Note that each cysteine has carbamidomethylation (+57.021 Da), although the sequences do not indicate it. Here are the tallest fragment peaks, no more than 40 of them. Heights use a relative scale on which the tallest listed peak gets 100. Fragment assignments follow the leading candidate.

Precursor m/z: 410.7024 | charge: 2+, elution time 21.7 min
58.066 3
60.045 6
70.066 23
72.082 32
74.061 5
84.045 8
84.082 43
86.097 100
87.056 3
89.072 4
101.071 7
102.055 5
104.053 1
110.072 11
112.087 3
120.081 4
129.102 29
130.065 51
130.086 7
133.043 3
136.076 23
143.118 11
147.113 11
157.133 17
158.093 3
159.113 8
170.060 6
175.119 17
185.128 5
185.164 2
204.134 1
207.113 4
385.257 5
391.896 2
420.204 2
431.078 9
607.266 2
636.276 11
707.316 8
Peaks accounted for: 175.12 -> y1 +R; 420.20 -> y3 +MN; 636.28 -> y5 +SE; 707.32 -> y6 +A; 185.13 -> b2 +IA; 158.09 -> y1-NH3; 157.13 -> a2; 60.05 -> Imm-S; 84.05 -> Imm-E-H2O; 86.10 -> Imm-L/I; 87.06 -> Imm-N; 102.06 -> Imm-E; 104.05 -> Imm-M; 112.09 -> Imm-R-NH3
Leading candidate: IASEMNR
Certainty: very likely
Lower-ranked matches: none in contention
Modified residues: none | Matched intensity: 38% | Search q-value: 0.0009 | Residues the ladder does not order: S3-E4, M5-N6

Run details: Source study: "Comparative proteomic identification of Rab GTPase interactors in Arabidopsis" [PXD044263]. Material from Arabidopsis thaliana was analysed. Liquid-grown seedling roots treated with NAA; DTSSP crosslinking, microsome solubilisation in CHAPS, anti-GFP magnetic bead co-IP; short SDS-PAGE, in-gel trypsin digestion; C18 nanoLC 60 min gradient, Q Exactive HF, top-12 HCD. Recorded for this sample: strain: Col-0; material: roots; treatment: naphthyl acetic acid; dose: 5 µM; time: 3 days after treatment (17 days growth); medium: 0.3x Murashige and Skoog, 1% sucrose, liquid; extract: anti-GFP co-immunoprecipitation of crosslinked microsomes. Enzyme used for proteolysis: trypsin.